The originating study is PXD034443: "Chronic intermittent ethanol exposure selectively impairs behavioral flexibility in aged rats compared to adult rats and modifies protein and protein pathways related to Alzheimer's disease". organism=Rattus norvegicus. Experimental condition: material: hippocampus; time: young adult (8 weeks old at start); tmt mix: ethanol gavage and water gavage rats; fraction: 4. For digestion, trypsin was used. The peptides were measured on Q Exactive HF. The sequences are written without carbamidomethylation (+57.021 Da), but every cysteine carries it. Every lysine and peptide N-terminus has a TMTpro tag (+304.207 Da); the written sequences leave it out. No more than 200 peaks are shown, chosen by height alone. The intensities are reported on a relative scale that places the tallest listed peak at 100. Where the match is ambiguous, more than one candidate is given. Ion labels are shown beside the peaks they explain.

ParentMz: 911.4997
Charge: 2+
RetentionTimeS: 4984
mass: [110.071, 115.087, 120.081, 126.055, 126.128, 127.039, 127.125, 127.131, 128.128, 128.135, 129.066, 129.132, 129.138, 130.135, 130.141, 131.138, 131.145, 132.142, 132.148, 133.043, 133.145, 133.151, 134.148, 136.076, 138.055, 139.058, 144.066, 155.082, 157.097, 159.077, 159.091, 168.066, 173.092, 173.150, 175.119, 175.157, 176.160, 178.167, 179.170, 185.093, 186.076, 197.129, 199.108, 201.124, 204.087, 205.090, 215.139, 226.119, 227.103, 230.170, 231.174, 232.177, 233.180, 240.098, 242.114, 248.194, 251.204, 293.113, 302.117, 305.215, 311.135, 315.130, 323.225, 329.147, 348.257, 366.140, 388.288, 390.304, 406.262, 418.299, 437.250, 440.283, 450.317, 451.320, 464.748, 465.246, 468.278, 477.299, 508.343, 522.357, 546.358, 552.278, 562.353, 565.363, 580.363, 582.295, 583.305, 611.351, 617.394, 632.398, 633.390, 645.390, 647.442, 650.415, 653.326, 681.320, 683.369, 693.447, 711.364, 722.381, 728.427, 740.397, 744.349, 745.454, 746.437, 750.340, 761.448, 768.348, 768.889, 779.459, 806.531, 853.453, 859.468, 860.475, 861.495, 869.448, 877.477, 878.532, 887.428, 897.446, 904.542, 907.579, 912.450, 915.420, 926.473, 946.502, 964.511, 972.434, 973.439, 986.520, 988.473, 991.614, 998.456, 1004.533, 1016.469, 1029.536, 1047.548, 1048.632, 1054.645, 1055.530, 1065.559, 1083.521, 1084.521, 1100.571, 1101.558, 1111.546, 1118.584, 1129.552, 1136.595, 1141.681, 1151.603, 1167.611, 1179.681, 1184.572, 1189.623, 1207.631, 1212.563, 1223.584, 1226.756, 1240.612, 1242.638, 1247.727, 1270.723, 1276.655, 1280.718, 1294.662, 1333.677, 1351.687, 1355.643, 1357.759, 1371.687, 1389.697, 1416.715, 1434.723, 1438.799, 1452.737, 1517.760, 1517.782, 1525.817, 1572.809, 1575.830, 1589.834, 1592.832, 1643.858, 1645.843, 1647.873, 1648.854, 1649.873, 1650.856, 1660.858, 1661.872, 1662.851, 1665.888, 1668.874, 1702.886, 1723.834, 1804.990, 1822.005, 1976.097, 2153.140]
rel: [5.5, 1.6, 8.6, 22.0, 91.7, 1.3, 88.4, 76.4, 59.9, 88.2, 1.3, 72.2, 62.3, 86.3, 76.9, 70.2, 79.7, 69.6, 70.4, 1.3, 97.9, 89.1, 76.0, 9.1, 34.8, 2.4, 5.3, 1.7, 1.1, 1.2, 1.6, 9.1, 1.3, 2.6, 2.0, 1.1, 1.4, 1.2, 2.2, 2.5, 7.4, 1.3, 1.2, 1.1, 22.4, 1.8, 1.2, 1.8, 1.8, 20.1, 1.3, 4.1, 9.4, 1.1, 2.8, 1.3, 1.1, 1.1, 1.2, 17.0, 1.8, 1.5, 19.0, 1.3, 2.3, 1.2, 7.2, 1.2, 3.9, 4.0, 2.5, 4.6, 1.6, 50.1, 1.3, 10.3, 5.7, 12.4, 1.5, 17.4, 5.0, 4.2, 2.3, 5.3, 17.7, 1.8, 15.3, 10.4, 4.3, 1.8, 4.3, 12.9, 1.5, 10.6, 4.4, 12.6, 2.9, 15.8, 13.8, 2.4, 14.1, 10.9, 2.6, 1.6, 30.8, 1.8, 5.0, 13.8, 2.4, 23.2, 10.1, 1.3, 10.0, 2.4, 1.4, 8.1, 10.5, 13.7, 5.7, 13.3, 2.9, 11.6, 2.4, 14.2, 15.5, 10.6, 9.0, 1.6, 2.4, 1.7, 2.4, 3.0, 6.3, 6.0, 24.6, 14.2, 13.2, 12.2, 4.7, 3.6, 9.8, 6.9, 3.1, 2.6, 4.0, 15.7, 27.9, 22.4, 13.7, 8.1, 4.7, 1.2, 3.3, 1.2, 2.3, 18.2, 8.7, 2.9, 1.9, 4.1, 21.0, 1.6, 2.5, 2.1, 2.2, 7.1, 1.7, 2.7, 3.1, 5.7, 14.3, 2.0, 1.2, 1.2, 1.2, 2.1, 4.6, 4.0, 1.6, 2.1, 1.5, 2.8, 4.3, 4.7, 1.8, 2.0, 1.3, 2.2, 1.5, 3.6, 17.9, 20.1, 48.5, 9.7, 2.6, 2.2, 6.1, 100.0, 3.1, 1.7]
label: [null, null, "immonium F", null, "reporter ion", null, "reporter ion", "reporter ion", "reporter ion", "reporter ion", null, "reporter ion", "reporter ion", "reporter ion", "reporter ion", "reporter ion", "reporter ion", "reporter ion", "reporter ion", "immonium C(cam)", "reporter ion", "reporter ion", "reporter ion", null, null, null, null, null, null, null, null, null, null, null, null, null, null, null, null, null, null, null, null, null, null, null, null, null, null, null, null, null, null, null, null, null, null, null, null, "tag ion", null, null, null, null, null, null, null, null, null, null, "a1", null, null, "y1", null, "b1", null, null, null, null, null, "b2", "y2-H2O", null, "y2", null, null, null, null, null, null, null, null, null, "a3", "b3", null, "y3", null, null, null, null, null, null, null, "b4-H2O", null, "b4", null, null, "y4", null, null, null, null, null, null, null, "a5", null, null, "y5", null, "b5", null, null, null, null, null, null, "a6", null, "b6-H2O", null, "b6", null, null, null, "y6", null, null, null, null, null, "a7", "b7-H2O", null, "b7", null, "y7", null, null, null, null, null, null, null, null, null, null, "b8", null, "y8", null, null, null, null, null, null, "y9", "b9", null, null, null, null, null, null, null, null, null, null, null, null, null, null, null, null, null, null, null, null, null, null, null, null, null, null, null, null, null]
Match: CSESFTLLEK [0.99]
PTMs: only the fixed ones; Molecular formula: C68[13C]14H134N14[15N]4O25S; Theoretical neutral mass: 1820.9839 Da; Precursor mass error: +0.5 ppm; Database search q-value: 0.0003; Precursor neutral mass: 1820.985 Da; Order not fixed by the main ion series: none